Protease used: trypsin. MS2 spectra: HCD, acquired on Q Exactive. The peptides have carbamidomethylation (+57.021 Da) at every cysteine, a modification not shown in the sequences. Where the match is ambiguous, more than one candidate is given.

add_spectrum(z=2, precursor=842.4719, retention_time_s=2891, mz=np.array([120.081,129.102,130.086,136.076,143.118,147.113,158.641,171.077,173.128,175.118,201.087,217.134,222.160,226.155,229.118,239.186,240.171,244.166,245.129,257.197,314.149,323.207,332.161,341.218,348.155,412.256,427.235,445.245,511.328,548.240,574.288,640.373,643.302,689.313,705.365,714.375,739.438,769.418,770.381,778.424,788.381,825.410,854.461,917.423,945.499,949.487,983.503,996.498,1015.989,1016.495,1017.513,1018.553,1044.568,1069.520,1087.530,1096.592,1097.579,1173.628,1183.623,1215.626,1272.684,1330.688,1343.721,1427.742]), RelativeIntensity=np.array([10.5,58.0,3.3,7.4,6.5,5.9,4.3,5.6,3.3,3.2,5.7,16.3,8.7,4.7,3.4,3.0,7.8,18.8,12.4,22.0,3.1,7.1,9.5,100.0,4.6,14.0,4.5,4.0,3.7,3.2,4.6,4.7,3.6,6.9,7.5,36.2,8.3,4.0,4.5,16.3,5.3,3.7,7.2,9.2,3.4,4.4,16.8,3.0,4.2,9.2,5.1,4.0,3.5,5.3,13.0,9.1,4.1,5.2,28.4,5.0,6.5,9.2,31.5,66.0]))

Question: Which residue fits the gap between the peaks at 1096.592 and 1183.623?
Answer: Taking the difference yields 87.031, in agreement with serine (S), residue mass 87.032.

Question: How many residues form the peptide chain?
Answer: The peptide has 15 residues.

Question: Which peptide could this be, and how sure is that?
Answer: KKPFSIEDVEVAPPK 99%

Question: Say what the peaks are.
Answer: [(341.218, "y3"), (1427.742, "y13"), (129.102, "y1-H2O"), (714.375, "y13^2+"), (1343.721, "b12"), (1183.623, "y11"), (257.197, "b2"), (244.166, "y2"), (983.503, "y9"), (217.134, "int. PF-CO"), (778.424, "y14^2+"), (412.256, "y4"), (245.129, "int. PF"), (120.081, "immonium F"), (332.161, "int. PFS"), (1330.688, "y12"), (1096.592, "y10"), (739.438, "y7"), (240.171, "b2-NH3"), (705.365, "y13-H2O^2+"), (854.461, "y8"), (323.207, "y3-H2O"), (689.313, "int. PFSIED"), (1272.684, "b11"), (147.113, "y1"), (1173.628, "b10"), (640.373, "y6"), (226.155, "y2-H2O"), (574.288, "int. PFSIE"), (445.245, "int. PFSI"), (769.418, "b14^2+"), (511.328, "y5"), (1044.568, "b9"), (945.499, "b8"), (229.118, "int. VE"), (130.086, "y1-NH3"), (314.149, "int. PFS-H2O"), (239.186, "b2-H2O")]

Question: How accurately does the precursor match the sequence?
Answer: Error +2.9 ppm vs. calculated m/z 842.4694.

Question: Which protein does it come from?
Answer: All-trans-retinol dehydrogenase [NAD(+)] ADH1B (ADH1B, P00325), residues 19 to 33.

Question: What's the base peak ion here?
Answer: Peak m/z 341.218 -> y3: the last 3 residues (PPK), charge 1+.